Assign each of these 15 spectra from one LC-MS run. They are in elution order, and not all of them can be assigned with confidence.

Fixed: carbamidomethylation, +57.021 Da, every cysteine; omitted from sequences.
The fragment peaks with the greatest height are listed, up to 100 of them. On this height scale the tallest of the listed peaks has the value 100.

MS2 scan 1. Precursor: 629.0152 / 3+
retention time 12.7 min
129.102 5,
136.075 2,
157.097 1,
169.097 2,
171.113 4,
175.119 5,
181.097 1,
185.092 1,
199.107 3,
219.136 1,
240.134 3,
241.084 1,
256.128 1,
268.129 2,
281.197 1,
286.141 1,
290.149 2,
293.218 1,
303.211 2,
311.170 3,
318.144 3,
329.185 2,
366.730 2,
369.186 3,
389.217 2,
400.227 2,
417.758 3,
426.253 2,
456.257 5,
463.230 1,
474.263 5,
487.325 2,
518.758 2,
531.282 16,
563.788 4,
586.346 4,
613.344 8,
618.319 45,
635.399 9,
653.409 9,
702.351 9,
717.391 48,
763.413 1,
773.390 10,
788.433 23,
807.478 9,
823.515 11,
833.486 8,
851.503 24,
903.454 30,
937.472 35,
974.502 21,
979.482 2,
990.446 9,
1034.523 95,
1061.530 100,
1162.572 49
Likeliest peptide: ARKPVTPTPGYVSSATPR
P(correct): 90%
Chemical formula: C83H137N25O25 | Monoisotopic mass: 1884.0217 Da | Share of listed intensity explained: 49% | Bonds covered: 7 of 17
Peak labels: 175.12 y1, 531.28 y5, 618.32 y6, 717.39 y7, 937.47 y9, 1034.52 y10, 653.41 b6, 851.50 b8, 426.25 b8²⁺, 635.40 b6-H2O, 366.73 b7-H2O²⁺, 833.49 b8-H2O, 823.52 a8, 171.11 int TP-CO, 181.10 int TP-H2O, 199.11 int TP, 256.13 int TPG, 318.14 int PGY, 136.08 Imm-Y

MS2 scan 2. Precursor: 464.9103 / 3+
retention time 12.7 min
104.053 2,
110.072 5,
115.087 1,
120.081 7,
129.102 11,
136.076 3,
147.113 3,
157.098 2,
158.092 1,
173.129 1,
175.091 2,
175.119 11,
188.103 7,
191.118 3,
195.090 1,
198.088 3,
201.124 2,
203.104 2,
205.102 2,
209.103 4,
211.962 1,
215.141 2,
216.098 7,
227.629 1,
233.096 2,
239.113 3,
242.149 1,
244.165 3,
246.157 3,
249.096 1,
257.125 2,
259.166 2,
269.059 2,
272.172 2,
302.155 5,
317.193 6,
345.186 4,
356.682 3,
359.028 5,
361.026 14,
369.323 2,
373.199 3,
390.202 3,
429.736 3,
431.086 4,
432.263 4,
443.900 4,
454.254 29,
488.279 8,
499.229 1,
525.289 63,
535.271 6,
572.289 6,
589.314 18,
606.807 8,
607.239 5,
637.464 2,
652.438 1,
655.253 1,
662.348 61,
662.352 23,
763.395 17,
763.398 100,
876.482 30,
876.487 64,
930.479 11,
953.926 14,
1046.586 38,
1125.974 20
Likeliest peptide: NTMAVLTHAHAAR
P(correct): 99%
Chemical formula: C58H97N21O17S | Monoisotopic mass: 1391.7092 Da | Share of listed intensity explained: 49% | Bonds covered: 11 of 12
Peak labels: 175.12 y1, 246.16 y2, 317.19 y3, 454.25 y4, 227.63 y4²⁺, 525.29 y5, 662.35 y6, 763.40 y7, 876.48 y8, 488.28 y9²⁺, 1046.59 y10, 589.31 y11²⁺, 216.10 b2, 158.09 y1-NH3, 373.20 y7-H2O²⁺, 429.74 y8-H2O²⁺, 198.09 b2-H2O, 499.23 b5-H2O, 188.10 a2, 205.10 int TM-CO, 209.10 int HA, 215.14 int LT, 233.10 int TM, 239.11 int TH, 302.16 int MAV, 104.05 Imm-M, 110.07 Imm-H

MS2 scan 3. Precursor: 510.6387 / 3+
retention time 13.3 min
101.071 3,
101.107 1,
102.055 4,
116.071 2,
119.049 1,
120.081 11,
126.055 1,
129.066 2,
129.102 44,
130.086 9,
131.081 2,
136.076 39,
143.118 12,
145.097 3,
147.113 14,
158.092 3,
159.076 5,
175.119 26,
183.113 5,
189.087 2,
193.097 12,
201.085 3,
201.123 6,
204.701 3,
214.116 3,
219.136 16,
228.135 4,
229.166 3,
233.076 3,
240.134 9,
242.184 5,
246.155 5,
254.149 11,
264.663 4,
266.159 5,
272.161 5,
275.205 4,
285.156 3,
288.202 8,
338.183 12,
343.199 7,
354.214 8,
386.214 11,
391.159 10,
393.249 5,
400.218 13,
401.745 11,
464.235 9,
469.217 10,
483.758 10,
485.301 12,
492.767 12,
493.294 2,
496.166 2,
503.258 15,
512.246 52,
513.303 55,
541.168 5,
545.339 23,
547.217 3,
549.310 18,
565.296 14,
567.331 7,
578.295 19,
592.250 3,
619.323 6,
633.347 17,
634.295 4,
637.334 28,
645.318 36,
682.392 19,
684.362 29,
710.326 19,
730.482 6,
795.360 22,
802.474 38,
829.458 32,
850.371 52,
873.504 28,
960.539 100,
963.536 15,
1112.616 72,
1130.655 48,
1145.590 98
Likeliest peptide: KATVAVSAGTVKELR
P(correct): 99%
Chemical formula: C66H120N20O21 | Monoisotopic mass: 1528.8937 Da | Share of listed intensity explained: 26% | Bonds covered: 7 of 14
Peak labels: 175.12 y1, 288.20 y2, 545.34 y4, 802.47 y7, 401.75 y7²⁺, 873.50 y8, 960.54 y9, 1130.66 y11, 493.29 b11²⁺, 158.09 y1-NH3, 400.22 y3-NH3, 264.66 y4-NH3²⁺, 183.11 b2-NH3, 101.11 a1, 254.15 int ATV-H2O, 272.16 int ATV, 343.20 int ATVA, 102.06 Imm-E

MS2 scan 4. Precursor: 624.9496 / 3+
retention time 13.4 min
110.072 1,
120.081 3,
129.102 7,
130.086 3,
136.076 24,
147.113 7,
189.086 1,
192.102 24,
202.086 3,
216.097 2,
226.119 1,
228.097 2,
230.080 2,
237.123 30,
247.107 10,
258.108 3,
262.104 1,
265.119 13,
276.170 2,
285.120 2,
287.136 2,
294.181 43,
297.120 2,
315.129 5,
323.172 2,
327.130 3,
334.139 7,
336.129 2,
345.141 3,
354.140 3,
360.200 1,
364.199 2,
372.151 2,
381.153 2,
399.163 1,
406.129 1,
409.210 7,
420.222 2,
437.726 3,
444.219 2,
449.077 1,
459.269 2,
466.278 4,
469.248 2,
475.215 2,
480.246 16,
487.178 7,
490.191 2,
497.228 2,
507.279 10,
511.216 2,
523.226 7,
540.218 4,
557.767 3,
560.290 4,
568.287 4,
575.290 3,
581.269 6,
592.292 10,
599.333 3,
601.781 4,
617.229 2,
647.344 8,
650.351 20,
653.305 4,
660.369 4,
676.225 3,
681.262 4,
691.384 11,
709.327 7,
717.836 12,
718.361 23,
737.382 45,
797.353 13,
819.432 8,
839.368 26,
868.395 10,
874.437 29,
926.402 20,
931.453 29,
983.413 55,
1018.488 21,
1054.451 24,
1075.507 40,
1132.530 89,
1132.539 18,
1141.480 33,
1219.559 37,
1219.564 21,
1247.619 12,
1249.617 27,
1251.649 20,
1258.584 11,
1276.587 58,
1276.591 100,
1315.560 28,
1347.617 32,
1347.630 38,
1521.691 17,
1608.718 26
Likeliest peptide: YTSSSAGSGGSGHSGIADFK
P(correct): 99%
Chemical formula: C78H117N23O31 | Monoisotopic mass: 1871.8286 Da | Share of listed intensity explained: 47% | Bonds covered: 17 of 19
Peak labels: 147.11 y1, 294.18 y2, 409.21 y3, 480.25 y4, 650.35 y6, 737.38 y7, 874.44 y8, 437.73 y8²⁺, 931.45 y9, 1018.49 y10, 1075.51 y11, 1132.54 y12, 1219.56 y13, 1276.59 y14, 1347.63 y15, 717.84 y16²⁺, 1521.69 y17, 1608.72 y18, 265.12 b2, 129.10 y1-H2O, 130.09 y1-NH3, 276.17 y2-H2O, 557.77 y12-H2O²⁺, 601.78 y13-NH3²⁺, 1258.58 y14-H2O, 709.33 y16-NH3²⁺, 247.11 b2-H2O, 334.14 b3-H2O, 237.12 a2, 189.09 int TS, 216.10 int SAG, 262.10 int SSS, 110.07 Imm-H, 120.08 Imm-F, 136.08 Imm-Y

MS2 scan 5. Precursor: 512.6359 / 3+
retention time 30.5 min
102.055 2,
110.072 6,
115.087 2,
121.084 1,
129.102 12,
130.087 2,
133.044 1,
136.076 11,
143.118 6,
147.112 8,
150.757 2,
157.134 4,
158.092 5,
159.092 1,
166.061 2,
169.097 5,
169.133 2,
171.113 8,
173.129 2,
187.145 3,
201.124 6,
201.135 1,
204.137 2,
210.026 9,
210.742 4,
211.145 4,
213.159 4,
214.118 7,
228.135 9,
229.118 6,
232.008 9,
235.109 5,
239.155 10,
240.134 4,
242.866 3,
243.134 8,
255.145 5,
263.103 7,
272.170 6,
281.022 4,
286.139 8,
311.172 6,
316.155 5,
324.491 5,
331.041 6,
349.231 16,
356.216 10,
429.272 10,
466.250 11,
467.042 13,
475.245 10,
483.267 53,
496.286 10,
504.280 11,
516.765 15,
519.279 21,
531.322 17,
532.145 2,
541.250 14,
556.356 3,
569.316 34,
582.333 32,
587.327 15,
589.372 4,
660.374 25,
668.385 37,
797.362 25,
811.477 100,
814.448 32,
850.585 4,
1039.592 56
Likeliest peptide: LGLNVEVTKVPNPR
P(correct): 90%
Chemical formula: C68H118N20O20 | Monoisotopic mass: 1534.8831 Da | Share of listed intensity explained: 34% | Bonds covered: 6 of 13
Peak labels: 272.17 y2, 483.27 y4, 582.33 y5, 811.48 y7, 1039.59 y9, 171.11 b2, 158.09 y1-NH3, 255.15 y2-NH3, 143.12 a2, 311.17 int VPN, 102.06 Imm-E

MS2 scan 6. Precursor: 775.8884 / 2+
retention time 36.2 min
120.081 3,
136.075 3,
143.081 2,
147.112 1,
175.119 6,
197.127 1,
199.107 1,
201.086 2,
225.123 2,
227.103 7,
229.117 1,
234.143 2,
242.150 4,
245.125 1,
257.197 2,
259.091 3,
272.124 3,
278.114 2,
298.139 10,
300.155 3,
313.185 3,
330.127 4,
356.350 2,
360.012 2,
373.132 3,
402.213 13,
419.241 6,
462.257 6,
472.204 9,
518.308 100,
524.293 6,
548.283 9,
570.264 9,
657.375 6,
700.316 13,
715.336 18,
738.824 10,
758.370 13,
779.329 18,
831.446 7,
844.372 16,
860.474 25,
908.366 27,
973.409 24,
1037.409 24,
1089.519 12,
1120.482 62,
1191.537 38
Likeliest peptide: YNGQDLGVLEVESK
P(correct): 90%
Chemical formula: C67H107N17O25 | Monoisotopic mass: 1549.7624 Da | Share of listed intensity explained: 9% | Bonds covered: 5 of 13
Peak labels: 147.11 y1, 234.14 y2, 462.26 y4, 860.47 y8, 278.11 b2, 1089.52 b10, 136.08 Imm-Y

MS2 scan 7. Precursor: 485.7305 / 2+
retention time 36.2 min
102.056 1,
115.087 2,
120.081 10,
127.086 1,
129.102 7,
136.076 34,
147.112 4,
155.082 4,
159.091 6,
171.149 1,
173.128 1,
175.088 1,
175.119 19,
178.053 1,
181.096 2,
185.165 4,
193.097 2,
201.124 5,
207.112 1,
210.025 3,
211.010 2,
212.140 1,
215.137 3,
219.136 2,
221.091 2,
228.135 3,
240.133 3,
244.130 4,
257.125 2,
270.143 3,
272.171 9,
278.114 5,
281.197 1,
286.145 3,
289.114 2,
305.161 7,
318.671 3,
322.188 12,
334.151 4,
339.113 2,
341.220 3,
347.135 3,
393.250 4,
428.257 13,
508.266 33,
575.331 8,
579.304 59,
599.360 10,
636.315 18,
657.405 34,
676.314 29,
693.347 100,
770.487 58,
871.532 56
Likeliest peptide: GGYNAWFR
P(correct): 99%
Chemical formula: C46H59N13O11 | Monoisotopic mass: 969.4457 Da | Share of listed intensity explained: 52% | Bonds covered: 5 of 7
Peak labels: 175.12 y1, 322.19 y2, 508.27 y3, 579.30 y4, 693.35 y5, 278.11 b3, 305.16 y2-NH3, 676.31 y5-NH3, 193.10 int GY-CO, 221.09 int GY, 120.08 Imm-F, 136.08 Imm-Y, 159.09 Imm-W

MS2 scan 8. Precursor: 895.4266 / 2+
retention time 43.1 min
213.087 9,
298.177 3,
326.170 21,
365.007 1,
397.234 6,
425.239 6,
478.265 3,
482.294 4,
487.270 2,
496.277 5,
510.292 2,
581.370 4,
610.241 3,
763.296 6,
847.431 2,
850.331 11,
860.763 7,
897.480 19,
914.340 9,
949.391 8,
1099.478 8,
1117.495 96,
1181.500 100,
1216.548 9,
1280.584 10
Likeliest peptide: ALPDIVPAVSGCM[Oxidation]NDSK
P(correct): 90%
Chemical formula: C74H124N20O27S2 | Monoisotopic mass: 1788.8386 Da | Share of listed intensity explained: 70% | Bonds covered: 4 of 16
Peak labels: 610.24 y5, 914.34 y8, 1181.50 y11, 1280.58 y12, 510.29 b5, 1117.50 y11-CH4SO, 326.17 int LPD, 425.24 int PDIV

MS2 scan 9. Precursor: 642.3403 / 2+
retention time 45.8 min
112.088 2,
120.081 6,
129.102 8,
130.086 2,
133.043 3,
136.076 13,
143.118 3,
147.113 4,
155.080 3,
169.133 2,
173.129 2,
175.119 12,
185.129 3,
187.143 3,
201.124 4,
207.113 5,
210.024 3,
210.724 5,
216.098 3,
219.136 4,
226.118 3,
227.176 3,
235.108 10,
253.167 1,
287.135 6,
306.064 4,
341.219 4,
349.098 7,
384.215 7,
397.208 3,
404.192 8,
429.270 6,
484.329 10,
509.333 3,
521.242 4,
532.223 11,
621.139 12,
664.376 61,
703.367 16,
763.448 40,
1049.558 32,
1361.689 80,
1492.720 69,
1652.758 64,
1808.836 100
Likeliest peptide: YATNAVSAALFR
P(correct): 90%
Chemical formula: C58H90N16O17 | Monoisotopic mass: 1282.6670 Da | Share of listed intensity explained: 29% | Bonds covered: 4 of 11
Peak labels: 175.12 y1, 664.38 y6, 763.45 y7, 1049.56 y10, 235.11 b2, 521.24 b5, 207.11 a2, 287.14 int ATN, 112.09 Imm-R-NH3, 120.08 Imm-F, 136.08 Imm-Y

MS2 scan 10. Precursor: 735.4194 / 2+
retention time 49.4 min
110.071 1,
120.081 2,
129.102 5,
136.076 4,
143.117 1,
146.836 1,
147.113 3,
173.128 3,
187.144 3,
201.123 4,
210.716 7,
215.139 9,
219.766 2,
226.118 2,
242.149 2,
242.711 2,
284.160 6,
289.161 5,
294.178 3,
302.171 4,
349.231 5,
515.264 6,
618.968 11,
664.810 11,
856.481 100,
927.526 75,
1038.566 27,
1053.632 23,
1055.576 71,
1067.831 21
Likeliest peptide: SLTIQAPTAEAVLR
P(correct): 90%
Chemical formula: C64H112N18O21 | Monoisotopic mass: 1468.8249 Da | Share of listed intensity explained: 73% | Bonds covered: 5 of 13
Peak labels: 856.48 y8, 927.53 y9, 1055.58 y10, 201.12 b2, 302.17 b3, 1038.57 y10-NH3, 284.16 b3-H2O, 173.13 a2, 187.14 int LT-CO, 215.14 int LT, 242.15 int IQ

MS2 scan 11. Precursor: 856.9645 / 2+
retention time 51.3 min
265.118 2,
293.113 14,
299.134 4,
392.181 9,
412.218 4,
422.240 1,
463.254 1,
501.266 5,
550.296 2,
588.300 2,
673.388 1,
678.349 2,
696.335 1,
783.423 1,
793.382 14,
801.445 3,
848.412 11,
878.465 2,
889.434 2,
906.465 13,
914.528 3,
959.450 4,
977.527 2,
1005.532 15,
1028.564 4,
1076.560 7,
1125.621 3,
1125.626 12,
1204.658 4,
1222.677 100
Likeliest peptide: YEVVPPNIQQDIVAK
P(correct): 99%
Chemical formula: C78H125N19O24 | Monoisotopic mass: 1711.9145 Da | Share of listed intensity explained: 64% | Bonds covered: 8 of 14
Peak labels: 673.39 y6, 801.45 y7, 914.53 y8, 1028.56 y9, 1125.63 y10, 1222.68 y11, 293.11 b2, 392.18 b3, 588.30 b5, 1204.66 y11-H2O, 265.12 a2, 422.24 int PPNI, 550.30 int PPNIQ

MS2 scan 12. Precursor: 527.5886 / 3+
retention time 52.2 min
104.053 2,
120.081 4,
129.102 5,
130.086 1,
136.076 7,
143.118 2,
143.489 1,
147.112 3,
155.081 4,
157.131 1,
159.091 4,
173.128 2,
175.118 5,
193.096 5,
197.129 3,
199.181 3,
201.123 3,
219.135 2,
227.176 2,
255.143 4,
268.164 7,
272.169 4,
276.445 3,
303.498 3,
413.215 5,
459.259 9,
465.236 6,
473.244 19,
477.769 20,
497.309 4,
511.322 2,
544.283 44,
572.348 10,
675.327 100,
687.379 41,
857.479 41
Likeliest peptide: LGWTADYVMANSPR
P(correct): 90%
Chemical formula: C70H105N19O21S | Monoisotopic mass: 1579.7453 Da | Share of listed intensity explained: 50% | Bonds covered: 5 of 13
Peak labels: 175.12 y1, 272.17 y2, 473.24 y4, 544.28 y5, 675.33 y6, 255.14 y2-NH3, 143.12 a2, 104.05 Imm-M, 136.08 Imm-Y, 159.09 Imm-W

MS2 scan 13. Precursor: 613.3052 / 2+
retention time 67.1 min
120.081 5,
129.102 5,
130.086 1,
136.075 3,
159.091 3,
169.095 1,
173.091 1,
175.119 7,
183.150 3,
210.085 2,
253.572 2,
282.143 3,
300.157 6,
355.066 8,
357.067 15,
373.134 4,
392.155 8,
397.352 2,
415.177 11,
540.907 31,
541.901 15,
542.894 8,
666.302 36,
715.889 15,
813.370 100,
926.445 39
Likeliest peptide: EGLIFSFPCR
P(correct): 90%
Chemical formula: C56H84N14O15S | Monoisotopic mass: 1224.5961 Da | Share of listed intensity explained: 62% | Bonds covered: 4 of 9
Peak labels: 175.12 y1, 666.30 y5, 813.37 y6, 926.45 y7, 300.16 b3, 415.18 y3-NH3, 282.14 b3-H2O, 120.08 Imm-F

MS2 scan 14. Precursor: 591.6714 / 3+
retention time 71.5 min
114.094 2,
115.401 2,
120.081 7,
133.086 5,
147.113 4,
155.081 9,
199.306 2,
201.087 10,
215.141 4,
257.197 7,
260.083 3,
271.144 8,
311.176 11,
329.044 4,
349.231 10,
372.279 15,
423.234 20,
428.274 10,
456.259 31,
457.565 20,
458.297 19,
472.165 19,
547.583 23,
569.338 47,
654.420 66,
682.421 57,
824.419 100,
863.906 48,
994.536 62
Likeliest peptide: RLDAILPGLSSNITFR
P(correct): 90%
Chemical formula: C79H133N23O23 | Monoisotopic mass: 1771.9945 Da | Share of listed intensity explained: 53% | Bonds covered: 6 of 15
Peak labels: 423.23 y3, 824.42 y7, 994.54 y9, 456.26 b4, 569.34 b5, 682.42 b6, 155.08 int PG, 120.08 Imm-F

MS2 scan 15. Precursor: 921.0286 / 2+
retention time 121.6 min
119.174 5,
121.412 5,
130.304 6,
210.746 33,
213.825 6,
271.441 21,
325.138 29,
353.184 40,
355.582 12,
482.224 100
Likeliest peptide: [Gln->pyro-Glu]-QIQELVEAIVLPIQHK
P(correct): 60%
Alternatives: something else, 40%
Peak labels: 353.18 b3, 482.22 b4

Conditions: The sample comes from Chlamydomonas reinhardtii. The sample: material: cells, membrane-enriched pellet; treatment: UV-B; time: 16 h; medium: High Salt Medium. The proteins had been digested by trypsin. The instrument used was Q Exactive HF.